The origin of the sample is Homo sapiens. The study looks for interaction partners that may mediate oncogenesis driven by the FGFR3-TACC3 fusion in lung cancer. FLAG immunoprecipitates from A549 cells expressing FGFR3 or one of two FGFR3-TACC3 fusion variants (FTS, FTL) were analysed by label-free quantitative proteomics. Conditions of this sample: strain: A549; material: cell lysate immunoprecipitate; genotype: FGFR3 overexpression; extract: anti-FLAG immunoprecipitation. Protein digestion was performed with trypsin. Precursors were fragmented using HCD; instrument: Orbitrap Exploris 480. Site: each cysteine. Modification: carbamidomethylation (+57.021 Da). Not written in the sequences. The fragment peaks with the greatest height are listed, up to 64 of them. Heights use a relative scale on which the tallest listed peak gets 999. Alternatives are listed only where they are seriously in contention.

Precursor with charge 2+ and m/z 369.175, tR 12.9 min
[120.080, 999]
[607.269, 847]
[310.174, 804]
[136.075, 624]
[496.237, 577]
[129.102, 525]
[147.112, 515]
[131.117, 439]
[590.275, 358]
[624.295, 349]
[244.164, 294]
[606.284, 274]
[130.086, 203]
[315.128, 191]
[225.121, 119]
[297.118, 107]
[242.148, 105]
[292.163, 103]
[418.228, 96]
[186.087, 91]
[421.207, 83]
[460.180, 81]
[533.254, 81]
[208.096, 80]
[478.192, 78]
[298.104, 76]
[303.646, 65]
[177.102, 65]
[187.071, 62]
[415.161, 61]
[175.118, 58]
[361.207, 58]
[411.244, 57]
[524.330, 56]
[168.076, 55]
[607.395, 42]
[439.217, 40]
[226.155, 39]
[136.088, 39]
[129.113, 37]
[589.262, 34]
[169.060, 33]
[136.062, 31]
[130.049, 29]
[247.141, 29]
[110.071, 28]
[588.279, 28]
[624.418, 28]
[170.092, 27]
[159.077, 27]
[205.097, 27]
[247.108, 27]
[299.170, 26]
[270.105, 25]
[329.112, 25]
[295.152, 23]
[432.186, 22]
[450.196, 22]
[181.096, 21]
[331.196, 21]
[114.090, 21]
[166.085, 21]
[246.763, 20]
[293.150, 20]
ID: FGDSSPK
Conf.: very high
Mods: none; Intensity explained: 34%; Backbone bonds with an ion: 6 of 6; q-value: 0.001; Source protein: E3 ubiquitin-protein ligase RNF149 (RNF149, Q8NC42); Location: 64-70; Protein's organism: Homo sapiens; Measured neutral mass: 736.335 Da; Order not shown by the fragments: none
Peaks accounted for: 120.080 F immonium, 129.102 y1-H2O, 130.086 y1-NH3, 147.112 y1, 177.102 a2, 205.097 b2, 226.155 y2-H2O, 244.164 y2, 331.196 y3, 418.228 y4, 533.254 y5, 590.275 y6